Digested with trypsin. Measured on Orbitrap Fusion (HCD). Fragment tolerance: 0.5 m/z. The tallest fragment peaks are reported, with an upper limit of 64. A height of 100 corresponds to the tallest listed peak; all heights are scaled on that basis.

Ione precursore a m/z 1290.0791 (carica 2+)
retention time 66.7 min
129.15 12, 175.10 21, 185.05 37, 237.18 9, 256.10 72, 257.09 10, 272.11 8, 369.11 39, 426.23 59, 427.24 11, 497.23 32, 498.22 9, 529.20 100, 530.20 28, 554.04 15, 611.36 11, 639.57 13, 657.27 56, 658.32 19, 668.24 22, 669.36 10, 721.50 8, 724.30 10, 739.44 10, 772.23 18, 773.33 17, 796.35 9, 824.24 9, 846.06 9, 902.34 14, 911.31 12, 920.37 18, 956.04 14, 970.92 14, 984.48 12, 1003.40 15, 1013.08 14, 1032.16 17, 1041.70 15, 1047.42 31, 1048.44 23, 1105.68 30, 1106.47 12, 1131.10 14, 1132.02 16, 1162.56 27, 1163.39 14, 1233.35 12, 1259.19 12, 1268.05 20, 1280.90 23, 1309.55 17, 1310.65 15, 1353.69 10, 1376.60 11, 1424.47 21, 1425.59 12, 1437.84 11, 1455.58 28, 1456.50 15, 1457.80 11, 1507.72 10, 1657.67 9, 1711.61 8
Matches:
- [+43.0058]-AAALGAGGGAGAGDDDFDQFDKPGAER	likely, 65%
- something else	unlikely, 35%
Measured neutral mass: 2578.144 Da
Interpreted peaks: y_1 175.10, y_5 529.20, y_6 657.27, y_7 772.23, y_9 1047.42, y_10 1162.56, y_11 1309.55, y_12 1424.47, y_15 1711.61, y_17^2+ 920.37, y_18^2+ 956.04, y_19^2+ 984.48, y_20^2+ 1013.08, y_23^2+ 1105.68, b_3 257.09, b_6 498.22, y_8-NH3 902.34, parent-H2O^2+ 1280.90, y_5 M+1 530.20, y_6 M+1 658.32, y_9 M+1 1048.44, y_10 M+1 1163.39, y_11 M+1 1310.65, y_12 M+1 1425.59